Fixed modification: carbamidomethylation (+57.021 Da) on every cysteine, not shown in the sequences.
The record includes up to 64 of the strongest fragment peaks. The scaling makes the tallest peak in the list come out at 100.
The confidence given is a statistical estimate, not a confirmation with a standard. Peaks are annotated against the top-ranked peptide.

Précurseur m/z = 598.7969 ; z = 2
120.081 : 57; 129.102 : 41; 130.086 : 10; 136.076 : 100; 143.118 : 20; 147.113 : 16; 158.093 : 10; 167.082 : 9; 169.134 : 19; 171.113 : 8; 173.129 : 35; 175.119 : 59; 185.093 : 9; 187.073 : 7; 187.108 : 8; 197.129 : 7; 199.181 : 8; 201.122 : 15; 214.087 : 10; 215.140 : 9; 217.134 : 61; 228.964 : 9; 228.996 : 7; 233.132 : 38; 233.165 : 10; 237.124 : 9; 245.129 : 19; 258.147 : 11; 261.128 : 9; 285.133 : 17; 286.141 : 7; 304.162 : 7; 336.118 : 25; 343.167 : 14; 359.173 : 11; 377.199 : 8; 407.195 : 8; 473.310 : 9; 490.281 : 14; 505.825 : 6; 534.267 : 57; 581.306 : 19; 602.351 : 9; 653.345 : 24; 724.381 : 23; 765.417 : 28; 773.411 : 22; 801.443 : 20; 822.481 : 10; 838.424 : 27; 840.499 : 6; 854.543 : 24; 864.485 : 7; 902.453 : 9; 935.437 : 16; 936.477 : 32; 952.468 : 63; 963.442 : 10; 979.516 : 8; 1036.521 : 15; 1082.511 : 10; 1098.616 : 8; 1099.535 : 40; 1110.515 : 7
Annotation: y1 +R at 175.119 | y3 +MA at 377.199 | y4 +I at 490.281 | y5 +Y at 653.345 | y6 +A at 724.381 | y7 +N at 838.424 | y8 +N at 952.468 | y9 +F at 1099.535 | b2 +PF at 245.129 | b3 +N at 359.173 | y1-17 at 158.093 | y8-17 at 935.437 | y9-17 at 1082.511 | a2 at 217.134 | immonium F at 120.081 | immonium Y at 136.076
Sequences that fit:
* PFNNAYIMAR, 99%
Molecular formula: C54H81N15O14S; Error: -1.3 ppm; Explained intensity: 43%; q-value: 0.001; Neutral mass: 1195.579 Da; Peptide ends: one end was not made by the enzyme; Order not shown by the fragments: M8-A9

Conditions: Sample conditions: organism: Metallosphaera javensis; material: whole cells; treatment: none (host monoculture). Protein cleavage by trypsin. The fragmentation method was HCD, and the measurements were made on Orbitrap Exploris 480.